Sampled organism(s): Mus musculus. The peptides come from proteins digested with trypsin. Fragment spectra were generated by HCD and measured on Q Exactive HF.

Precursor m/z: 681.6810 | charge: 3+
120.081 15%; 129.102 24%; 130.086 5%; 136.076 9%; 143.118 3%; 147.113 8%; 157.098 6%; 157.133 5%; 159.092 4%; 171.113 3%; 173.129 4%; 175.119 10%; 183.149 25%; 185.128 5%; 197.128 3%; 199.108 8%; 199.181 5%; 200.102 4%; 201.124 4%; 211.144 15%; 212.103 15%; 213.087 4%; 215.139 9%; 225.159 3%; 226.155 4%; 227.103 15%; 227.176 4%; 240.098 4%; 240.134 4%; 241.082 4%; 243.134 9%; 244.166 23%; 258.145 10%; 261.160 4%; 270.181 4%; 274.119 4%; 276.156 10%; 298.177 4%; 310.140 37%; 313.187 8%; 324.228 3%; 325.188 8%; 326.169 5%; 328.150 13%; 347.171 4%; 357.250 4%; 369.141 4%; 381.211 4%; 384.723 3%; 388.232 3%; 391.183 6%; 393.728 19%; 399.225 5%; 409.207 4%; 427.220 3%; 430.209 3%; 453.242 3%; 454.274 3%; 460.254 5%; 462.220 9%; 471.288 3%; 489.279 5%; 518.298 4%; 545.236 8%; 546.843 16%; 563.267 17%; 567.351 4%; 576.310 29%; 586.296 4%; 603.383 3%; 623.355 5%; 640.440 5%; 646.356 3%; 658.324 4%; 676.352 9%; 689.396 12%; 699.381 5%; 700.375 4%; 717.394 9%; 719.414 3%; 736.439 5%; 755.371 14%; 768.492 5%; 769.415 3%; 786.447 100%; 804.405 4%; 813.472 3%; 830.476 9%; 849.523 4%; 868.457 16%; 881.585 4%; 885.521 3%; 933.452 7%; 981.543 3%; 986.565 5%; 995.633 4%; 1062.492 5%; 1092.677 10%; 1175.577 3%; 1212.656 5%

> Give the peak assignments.
129.102 (y1-H2O), 130.086 (y1-NH3), 147.113 (y1), 159.092 (imm W), 258.145 (y2-H2O), 274.119 (a2), 276.156 (y2), 391.183 (y3), 430.209 (b3), 462.220 (y4), 545.236 (b4), 563.267 (y5), 676.352 (y6), 755.371 (b6), 804.405 (y7), 868.457 (b7), 933.452 (y8), 981.543 (b8), 1062.492 (y9), 1175.577 (y10)

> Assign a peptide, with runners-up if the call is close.
1. DWKDPLILEEQLTADEK (very strong)

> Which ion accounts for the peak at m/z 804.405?
That peak, m/z 804.405, is y7: the last 7 residues (QLTADEK), charge 1+.

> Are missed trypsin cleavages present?
Missed cleavage count: 1; located after K3.